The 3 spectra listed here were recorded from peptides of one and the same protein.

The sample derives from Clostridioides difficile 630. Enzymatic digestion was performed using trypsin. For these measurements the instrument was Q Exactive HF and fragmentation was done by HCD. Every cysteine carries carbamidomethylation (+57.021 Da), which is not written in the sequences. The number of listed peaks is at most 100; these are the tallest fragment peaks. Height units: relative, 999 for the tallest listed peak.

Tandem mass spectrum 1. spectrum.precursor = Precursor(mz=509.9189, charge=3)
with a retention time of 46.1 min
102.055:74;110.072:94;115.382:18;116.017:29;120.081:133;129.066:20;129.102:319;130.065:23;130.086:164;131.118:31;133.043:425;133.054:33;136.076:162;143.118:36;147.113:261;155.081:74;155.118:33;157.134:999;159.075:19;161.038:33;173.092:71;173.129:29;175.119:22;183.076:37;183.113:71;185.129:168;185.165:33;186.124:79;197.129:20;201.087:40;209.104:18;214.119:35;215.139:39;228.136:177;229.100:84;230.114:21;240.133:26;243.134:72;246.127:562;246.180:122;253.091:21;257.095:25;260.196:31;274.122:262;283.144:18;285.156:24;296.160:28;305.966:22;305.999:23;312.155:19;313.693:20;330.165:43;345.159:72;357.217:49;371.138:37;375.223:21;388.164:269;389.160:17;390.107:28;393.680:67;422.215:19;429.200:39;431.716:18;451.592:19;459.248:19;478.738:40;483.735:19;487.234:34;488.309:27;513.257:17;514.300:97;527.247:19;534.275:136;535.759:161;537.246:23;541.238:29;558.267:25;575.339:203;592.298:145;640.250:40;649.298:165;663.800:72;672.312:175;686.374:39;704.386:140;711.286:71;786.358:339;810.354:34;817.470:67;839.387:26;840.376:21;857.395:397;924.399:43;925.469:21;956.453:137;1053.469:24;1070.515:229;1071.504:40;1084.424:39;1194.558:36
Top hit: ALCLNVAHDCNLK
Certainty: 99%
Alternative assignments: none
Ion assignments: 147.113 -> y(1)+ | 260.196 -> y(2)+ | 534.275 -> y(4)+ | 649.298 -> y(5)+ | 786.358 -> y(6)+ | 393.680 -> y(6)++ | 857.395 -> y(7)+ | 429.200 -> y(7)++ | 956.453 -> y(8)+ | 478.738 -> y(8)++ | 1070.515 -> y(9)+ | 535.759 -> y(9)++ | 592.298 -> y(10)++ | 672.312 -> y(11)++ | 185.129 -> b(2)+ | 345.159 -> b(3)+ | 129.102 -> y(1)-H2O+ | 130.086 -> y(1)-NH3+ | 357.217 -> y(3)-NH3+ | 839.387 -> y(7)-H2O+ | 840.376 -> y(7)-NH3+ | 1053.469 -> y(9)-NH3+ | 527.247 -> y(9)-NH3++ | 663.800 -> y(11)-NH3++ | 431.716 -> b(8)-NH3++ | 157.134 -> a(2)+ | 186.124 -> internal NV-CO | 209.104 -> internal AH | 214.119 -> internal NV | 228.136 -> internal LN | 246.127 -> internal LC-CO | 253.091 -> internal HD | 274.122 -> internal LC | 285.156 -> internal NVA | 388.164 -> internal CLN | 390.107 -> internal DCN | 422.215 -> internal NVAH | 487.234 -> internal CLNV | 110.072 -> immonium H | 133.043 -> immonium C(cam)
Further peaks fit a co-eluting peptide: EALESLEVK (2+, m/z 509.28): 201.087 -> b(2)+ | 246.180 -> y(2)+ | 375.223 -> y(3)+ | 488.309 -> y(4)+ | 575.339 -> y(5)+ | 704.386 -> y(6)+ | 817.470 -> y(7)+

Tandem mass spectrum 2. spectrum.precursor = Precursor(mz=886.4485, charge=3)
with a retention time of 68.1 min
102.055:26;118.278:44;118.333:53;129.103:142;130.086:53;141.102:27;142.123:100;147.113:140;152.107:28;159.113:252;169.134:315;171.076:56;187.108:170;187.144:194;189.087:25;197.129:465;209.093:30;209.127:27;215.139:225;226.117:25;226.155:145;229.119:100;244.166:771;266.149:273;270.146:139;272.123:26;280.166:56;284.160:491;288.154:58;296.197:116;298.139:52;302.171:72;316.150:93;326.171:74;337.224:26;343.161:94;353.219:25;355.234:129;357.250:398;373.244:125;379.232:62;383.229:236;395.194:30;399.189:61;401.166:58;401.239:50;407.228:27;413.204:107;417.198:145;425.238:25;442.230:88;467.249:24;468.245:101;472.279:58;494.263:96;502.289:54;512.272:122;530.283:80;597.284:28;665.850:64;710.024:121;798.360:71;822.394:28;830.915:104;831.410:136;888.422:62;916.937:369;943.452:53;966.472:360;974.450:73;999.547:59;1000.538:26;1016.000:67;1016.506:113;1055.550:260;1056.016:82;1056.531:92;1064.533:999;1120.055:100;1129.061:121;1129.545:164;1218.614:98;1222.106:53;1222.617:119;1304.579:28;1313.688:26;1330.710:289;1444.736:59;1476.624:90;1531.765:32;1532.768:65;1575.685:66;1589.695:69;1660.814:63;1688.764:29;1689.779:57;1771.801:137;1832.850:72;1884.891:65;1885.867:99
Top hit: LTSVEPVVGDESNPYALREEDLPK
Certainty: 99%
Alternative assignments: none
Ion assignments: 147.113 -> y(1)+ | 244.166 -> y(2)+ | 357.250 -> y(3)+ | 472.279 -> y(4)+ | 999.547 -> y(8)+ | 1330.710 -> y(11)+ | 665.850 -> y(11)++ | 1444.736 -> y(12)+ | 1531.765 -> y(13)+ | 1660.814 -> y(14)+ | 830.915 -> y(14)++ | 888.422 -> y(15)++ | 1832.850 -> y(16)+ | 916.937 -> y(16)++ | 966.472 -> y(17)++ | 1016.000 -> y(18)++ | 1064.533 -> y(19)++ | 1129.061 -> y(20)++ | 1222.106 -> y(22)++ | 215.139 -> b(2)+ | 302.171 -> b(3)+ | 401.239 -> b(4)+ | 530.283 -> b(5)+ | 129.103 -> y(1)-H2O+ | 130.086 -> y(1)-NH3+ | 226.155 -> y(2)-H2O+ | 1313.688 -> y(11)-NH3+ | 822.394 -> y(14)-NH3++ | 1056.016 -> y(19)-NH3++ | 1120.055 -> y(20)-H2O++ | 197.129 -> b(2)-H2O+ | 284.160 -> b(3)-H2O+ | 383.229 -> b(4)-H2O+ | 512.272 -> b(5)-H2O+ | 187.144 -> a(2)+ | 373.244 -> a(4)+ | 502.289 -> a(5)+ | 159.113 -> internal SV-CO | 171.076 -> internal TS-H2O | 187.108 -> internal SV | 189.087 -> internal TS | 229.119 -> internal VE | 270.146 -> internal TSV-H2O | 272.123 -> internal VGD | 288.154 -> internal TSV | 296.197 -> internal PVV | 298.139 -> internal SVE-H2O | 316.150 -> internal SVE | 326.171 -> internal VEP | 353.219 -> internal PVVG | 401.166 -> internal VGDE | 413.204 -> internal SVEP | 417.198 -> internal TSVE | 425.238 -> internal VEPV | 468.245 -> internal PVVGD | 102.055 -> immonium E | 831.410 -> y(14)++ iso1 | 1016.506 -> y(18)++ iso1 | 1222.617 -> y(22)++ iso1

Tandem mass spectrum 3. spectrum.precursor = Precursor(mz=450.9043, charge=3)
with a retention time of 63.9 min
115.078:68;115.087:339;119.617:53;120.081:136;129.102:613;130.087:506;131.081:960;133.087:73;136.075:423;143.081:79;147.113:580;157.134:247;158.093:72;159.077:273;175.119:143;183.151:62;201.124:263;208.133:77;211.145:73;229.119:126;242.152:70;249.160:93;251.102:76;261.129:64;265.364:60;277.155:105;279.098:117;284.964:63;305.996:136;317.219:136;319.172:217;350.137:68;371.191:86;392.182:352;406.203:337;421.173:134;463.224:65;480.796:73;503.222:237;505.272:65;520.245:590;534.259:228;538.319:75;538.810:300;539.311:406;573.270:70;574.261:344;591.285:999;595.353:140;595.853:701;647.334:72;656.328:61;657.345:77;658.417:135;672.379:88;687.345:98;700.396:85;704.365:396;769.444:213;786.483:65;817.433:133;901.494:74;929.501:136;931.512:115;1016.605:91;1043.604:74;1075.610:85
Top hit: AAIDYLIANSGSR
Certainty: 99%
Alternative assignments: none
Ion assignments: 175.119 -> y(1)+ | 319.172 -> y(3)+ | 406.203 -> y(4)+ | 520.245 -> y(5)+ | 591.285 -> y(6)+ | 704.365 -> y(7)+ | 143.081 -> b(2)+ | 371.191 -> b(4)+ | 534.259 -> b(5)+ | 647.334 -> b(6)+ | 158.093 -> y(1)-NH3+ | 503.222 -> y(5)-NH3+ | 573.270 -> y(6)-H2O+ | 574.261 -> y(6)-NH3+ | 687.345 -> y(7)-NH3+ | 115.087 -> a(2)+ | 392.182 -> internal IDY | 136.075 -> immonium Y

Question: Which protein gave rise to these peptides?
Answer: Radical SAM-family protein (CD630_27490, Q183I6).

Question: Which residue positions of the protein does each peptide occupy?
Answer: ALCLNVAHDCNLK (95-107), AAIDYLIANSGSR (132-144), LTSVEPVVGDESNPYALREEDLPK (278-301).

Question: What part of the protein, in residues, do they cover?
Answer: Residue count: 50 covered of 459 total (11%).